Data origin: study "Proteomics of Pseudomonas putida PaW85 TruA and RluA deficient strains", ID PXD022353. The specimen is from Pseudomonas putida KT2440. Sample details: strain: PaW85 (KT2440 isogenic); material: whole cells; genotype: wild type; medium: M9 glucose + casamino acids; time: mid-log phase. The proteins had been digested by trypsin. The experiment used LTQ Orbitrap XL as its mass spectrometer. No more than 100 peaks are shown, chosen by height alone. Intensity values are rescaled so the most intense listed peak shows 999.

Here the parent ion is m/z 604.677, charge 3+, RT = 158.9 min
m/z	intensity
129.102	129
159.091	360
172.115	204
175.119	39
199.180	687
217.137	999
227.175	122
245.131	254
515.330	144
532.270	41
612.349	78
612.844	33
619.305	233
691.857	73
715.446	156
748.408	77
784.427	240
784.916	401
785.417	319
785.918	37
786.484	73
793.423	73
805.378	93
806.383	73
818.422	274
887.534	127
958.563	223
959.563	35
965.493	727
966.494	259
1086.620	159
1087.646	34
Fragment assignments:
- y1, 175.12
- y4, 515.33
- y6, 715.45
- y7, 786.48
- y8, 887.53
- y9, 958.56
- y10, 1086.62
- y11++, 612.35
- y14++, 793.42
- b2, 227.18
- y14-H2O++, 784.43
- y14-NH3++, 784.92
- a2, 199.18
- y14-NH3++ 13C, 785.42
- y14-NH3++ 13C2, 785.92
- y9 13C, 959.56
Peptide: LLQAYHQATASLNLLR, probability 99%
Modified residues: none
Protein match: Phospho-2-dehydro-3-deoxyheptonate aldolase (aroH, Q88LR3)
Precursor neutral mass: 1811.009 Da